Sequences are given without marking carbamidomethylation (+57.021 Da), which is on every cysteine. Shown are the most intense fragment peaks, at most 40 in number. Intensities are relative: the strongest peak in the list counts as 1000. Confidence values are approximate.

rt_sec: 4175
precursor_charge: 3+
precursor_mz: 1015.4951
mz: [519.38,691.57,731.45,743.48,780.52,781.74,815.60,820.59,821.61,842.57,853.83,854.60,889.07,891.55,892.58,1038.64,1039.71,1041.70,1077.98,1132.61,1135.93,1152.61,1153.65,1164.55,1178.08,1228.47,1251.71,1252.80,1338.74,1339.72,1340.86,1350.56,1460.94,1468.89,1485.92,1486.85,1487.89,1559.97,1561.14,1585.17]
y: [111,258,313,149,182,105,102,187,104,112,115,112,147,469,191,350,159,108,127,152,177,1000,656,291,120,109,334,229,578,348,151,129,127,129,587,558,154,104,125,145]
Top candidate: FLEEAKNHYQAEVFSVNFAESEEAKK
Chance of being right: 99%
Mods: none | Formula: C137H202N34O45 | Theoretical neutral mass: 3043.4563 Da | Precursor mass error: +2.3 ppm | Explained intensity: 79% | Bond coverage: 13 of 25
Fragment ions:
ion	m/z
b4	519.38
y6	691.57
y13(2+)	743.48
b13(2+)	780.52
y7	820.59
y7 isotope	821.61
b14(2+)	853.83
y8	891.55
y8 isotope	892.58
y9	1038.64
y9 isotope	1039.71
b18(2+)	1077.98
b9	1132.61
y10	1152.61
y10 isotope	1153.65
y20(2+)	1164.55
y21(2+)	1228.47
y11	1251.71
y11 isotope	1252.80
y12	1338.74
y12 isotope	1339.72
b23(2+)	1350.56
y13	1485.92
y13 isotope	1486.85
b13	1559.97
b13 isotope	1561.14

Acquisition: The sample under study is from Mus musculus. The digesting enzyme was trypsin. MS2 spectra: CID, acquired on LTQ Orbitrap Elite. Fragment tolerance: 0.5 m/z.